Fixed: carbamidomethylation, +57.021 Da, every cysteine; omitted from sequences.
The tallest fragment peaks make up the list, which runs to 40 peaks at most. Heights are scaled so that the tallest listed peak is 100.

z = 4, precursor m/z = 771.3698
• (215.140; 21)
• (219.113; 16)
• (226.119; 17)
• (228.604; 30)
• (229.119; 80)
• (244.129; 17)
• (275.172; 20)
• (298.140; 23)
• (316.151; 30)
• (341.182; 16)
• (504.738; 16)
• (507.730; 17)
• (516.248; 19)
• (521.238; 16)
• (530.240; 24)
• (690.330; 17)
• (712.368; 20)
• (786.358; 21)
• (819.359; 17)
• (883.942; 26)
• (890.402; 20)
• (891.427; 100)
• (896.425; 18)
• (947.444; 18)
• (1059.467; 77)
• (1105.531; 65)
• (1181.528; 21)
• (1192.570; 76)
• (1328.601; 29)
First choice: DKHGDIETYIEPLDKFYQAEDYHQK (confidence 90%)
Calculated monoisotopic mass: 3081.4356 Da | Intensity explained: 58% | Cleavages seen: 11 of 24 | Source protein: peptide-methionine (S)-S-oxide reductase (msra-1, O02089) | Species: Caenorhabditis elegans | Order taken from the database: D1-K2, H3-T8, I10-E11, P12-L13, D14-K15, Y17-Q18, D21-H23, Q24-K25
Annotated peaks:
• (215.140; 21) [?]
• (219.113; 16) [?]
• (226.119; 17) [b2-H2O]
• (228.604; 30) [?]
• (229.119; 80) [int. DI]
• (244.129; 17) [b2]
• (275.172; 20) [y2]
• (298.140; 23) [?]
• (316.151; 30) [?]
• (341.182; 16) [?]
• (504.738; 16) [?]
• (507.730; 17) [?]
• (516.248; 19) [?]
• (521.238; 16) [b9-H2O^2]
• (530.240; 24) [b9^2]
• (690.330; 17) [y5]
• (712.368; 20) [?]
• (786.358; 21) [y12^2]
• (819.359; 17) [y6]
• (883.942; 26) [?]
• (890.402; 20) [y7]
• (891.427; 100) [y14^2]
• (896.425; 18) [b8]
• (947.444; 18) [y15-NH3^2]
• (1059.467; 77) [b9]
• (1105.531; 65) [?]
• (1181.528; 21) [y9]
• (1192.570; 76) [?]
• (1328.601; 29) [y10]

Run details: The sample is from Caenorhabditis elegans. The sample: material: whole animals, neuronal proteins labelled by TurboID; genotype: pan-neuronal pkc-1(A160E) gain of function; pan-neuronal TurboID; time: young adult; extract: streptavidin-enriched proteins, total peptides. The protease used was trypsin. The measurements used Q Exactive HF as the mass spectrometer and HCD for fragmentation.